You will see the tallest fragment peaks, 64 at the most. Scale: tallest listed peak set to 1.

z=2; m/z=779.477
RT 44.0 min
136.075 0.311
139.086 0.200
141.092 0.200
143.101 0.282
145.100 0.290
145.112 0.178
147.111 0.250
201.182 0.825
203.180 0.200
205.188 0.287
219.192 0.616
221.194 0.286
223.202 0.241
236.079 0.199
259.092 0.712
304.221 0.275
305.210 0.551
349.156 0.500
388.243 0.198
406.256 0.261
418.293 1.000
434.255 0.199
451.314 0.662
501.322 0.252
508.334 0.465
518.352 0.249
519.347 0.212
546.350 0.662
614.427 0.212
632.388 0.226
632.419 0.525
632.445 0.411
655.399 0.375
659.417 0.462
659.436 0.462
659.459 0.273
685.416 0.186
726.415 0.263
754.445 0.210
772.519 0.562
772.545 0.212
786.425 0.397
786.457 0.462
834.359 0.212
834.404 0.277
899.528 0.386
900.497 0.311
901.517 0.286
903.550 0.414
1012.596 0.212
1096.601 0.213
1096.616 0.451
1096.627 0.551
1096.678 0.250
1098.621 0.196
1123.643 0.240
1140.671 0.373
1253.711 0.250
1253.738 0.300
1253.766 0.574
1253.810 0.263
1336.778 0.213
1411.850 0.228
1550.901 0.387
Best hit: [iTRAQ8plex]-LQLIMFGK[iTRAQ8plex]
ID confidence: high
From protein: ADP/ATP translocase (Ahy_A08g039822, A0A445BXG0); Species: Arachis hypogaea; Neutral mass: 1556.939 Da
Matched peaks:
136.075 0.311 = ?
139.086 0.200 = ?
141.092 0.200 = ?
143.101 0.282 = ?
145.100 0.290 = ?
145.112 0.178 = ?
147.111 0.250 = ?
201.182 0.825 = ?
203.180 0.200 = ?
205.188 0.287 = ?
219.192 0.616 = ?
221.194 0.286 = ?
223.202 0.241 = ?
236.079 0.199 = ?
259.092 0.712 = ?
304.221 0.275 = ?
305.210 0.551 = tag ion
349.156 0.500 = ?
388.243 0.198 = ?
406.256 0.261 = ?
418.293 1.000 = b1
434.255 0.199 = ?
451.314 0.662 = y1
501.322 0.252 = ?
508.334 0.465 = y2
518.352 0.249 = a2
519.347 0.212 = ?
546.350 0.662 = b2
614.427 0.212 = ?
632.388 0.226 = ?
632.419 0.525 = ?
632.445 0.411 = ?
655.399 0.375 = y3
659.417 0.462 = ?
659.436 0.462 = b3
659.459 0.273 = ?
685.416 0.186 = ?
726.415 0.263 = ?
754.445 0.210 = ?
772.519 0.562 = b4
772.545 0.212 = ?
786.425 0.397 = ?
786.457 0.462 = y4
834.359 0.212 = ?
834.404 0.277 = ?
899.528 0.386 = y5
900.497 0.311 = ?
901.517 0.286 = ?
903.550 0.414 = b5
1012.596 0.212 = y6
1096.601 0.213 = ?
1096.616 0.451 = ?
1096.627 0.551 = ?
1096.678 0.250 = ?
1098.621 0.196 = ?
1123.643 0.240 = y7-NH3
1140.671 0.373 = y7
1253.711 0.250 = ?
1253.738 0.300 = ?
1253.766 0.574 = ?
1253.810 0.263 = ?
1336.778 0.213 = ?
1411.850 0.228 = ?
1550.901 0.387 = ?

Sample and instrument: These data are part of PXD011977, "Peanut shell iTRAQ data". The sample comes from Arachis hypogaea. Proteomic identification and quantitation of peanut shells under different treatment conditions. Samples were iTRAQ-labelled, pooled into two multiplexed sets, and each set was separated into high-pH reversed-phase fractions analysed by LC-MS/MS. Experimental condition: run type: fraction series; material: shell; extract: high-pH reversed-phase peptide fraction; itraq channels: mixed treatment conditions. The digesting enzyme was trypsin. Recorded on TripleTOF 5600.